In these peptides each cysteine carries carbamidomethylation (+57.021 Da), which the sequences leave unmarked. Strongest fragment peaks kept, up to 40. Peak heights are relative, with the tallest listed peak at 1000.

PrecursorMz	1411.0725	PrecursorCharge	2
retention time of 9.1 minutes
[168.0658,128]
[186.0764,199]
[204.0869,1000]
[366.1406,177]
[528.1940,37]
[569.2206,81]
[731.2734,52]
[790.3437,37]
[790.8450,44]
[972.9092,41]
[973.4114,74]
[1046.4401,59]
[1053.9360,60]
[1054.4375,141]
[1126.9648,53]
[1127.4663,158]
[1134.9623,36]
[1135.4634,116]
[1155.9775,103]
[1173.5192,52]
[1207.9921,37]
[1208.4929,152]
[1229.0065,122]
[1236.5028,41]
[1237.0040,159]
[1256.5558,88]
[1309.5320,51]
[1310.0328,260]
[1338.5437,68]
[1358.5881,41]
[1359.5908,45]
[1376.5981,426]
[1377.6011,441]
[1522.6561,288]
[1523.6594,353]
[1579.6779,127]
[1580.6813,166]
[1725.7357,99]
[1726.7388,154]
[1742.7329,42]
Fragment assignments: none
Putative peptide: unassigned
Measured neutral mass: 2820.130 Da

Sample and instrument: Species sampled: Homo sapiens. The digest was prepared with trypsin. How were the spectra acquired? On Orbitrap Fusion Lumos, using HCD.